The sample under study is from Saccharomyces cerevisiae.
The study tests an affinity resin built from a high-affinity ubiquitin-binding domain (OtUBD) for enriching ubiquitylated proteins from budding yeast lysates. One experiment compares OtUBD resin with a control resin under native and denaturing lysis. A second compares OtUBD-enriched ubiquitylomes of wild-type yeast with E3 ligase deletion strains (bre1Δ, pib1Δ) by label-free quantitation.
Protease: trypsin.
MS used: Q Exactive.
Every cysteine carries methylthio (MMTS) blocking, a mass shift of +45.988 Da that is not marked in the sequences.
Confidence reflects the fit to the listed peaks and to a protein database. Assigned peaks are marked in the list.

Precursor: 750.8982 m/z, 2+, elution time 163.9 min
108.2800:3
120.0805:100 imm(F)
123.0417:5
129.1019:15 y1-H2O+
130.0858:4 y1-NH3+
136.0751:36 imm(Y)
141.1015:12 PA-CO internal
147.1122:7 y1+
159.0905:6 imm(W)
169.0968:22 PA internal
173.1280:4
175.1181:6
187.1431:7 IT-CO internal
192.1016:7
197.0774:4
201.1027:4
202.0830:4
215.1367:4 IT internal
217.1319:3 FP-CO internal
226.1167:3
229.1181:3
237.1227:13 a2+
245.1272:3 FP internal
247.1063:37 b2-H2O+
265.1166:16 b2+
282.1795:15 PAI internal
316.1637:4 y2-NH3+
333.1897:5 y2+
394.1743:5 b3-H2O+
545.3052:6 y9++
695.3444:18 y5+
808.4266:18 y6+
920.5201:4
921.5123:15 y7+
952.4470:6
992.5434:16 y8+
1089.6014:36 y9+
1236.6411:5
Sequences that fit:
#1 YTFPAIITNFWK (firm, 99%)
Chemical formula: C76H105N15O17; Bond coverage: 8 of 11; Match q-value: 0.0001; Protein match: Vacuolar protein sorting-associated protein 35 (VPS35, P34110); Organism: Saccharomyces cerevisiae; Measured neutral mass: 1499.782 Da